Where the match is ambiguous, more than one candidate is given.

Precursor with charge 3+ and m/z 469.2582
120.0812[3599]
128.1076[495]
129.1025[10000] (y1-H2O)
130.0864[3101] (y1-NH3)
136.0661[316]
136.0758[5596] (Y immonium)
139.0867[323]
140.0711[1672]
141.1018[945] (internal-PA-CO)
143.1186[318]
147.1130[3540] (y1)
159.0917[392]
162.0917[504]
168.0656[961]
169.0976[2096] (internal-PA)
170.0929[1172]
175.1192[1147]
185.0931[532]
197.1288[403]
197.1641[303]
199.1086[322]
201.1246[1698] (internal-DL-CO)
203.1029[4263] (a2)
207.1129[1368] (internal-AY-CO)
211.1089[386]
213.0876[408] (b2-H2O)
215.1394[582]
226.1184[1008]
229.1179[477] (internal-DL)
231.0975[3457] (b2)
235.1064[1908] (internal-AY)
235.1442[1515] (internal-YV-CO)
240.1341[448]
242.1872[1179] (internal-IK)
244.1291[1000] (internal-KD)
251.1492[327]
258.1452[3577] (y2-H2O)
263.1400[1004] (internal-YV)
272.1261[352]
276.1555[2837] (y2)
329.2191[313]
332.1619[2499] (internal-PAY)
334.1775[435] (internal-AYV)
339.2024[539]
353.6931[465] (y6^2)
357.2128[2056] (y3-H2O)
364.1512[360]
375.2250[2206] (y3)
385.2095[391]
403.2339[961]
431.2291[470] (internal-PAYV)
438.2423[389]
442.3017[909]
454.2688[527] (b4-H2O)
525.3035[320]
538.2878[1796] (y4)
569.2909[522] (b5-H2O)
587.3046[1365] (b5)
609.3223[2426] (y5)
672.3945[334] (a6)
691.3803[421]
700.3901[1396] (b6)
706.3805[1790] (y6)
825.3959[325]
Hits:
1) TEIKDLPAYVEK	almost certain, 99%
Modifications: none
Theoretical neutral mass: 1404.7500 Da
Error: +1.9 ppm
Explained intensity: 77%
Bond coverage: 8 of 11
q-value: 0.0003
Protein: DHH superfamily protein (TDE_2122, Q73KU5)
Position in protein: 372-383
Neutral mass: 1404.753 Da
Order not shown by the fragments: T1-E2, I3-D5

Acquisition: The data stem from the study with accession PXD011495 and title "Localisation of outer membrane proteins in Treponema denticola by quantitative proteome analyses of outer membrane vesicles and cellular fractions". Sample: Treponema denticola ATCC 35405. Conditions of this sample: strain: ATCC 35405. Protease for the digest: trypsin. Fragmentation: HCD; instrument: Q Exactive.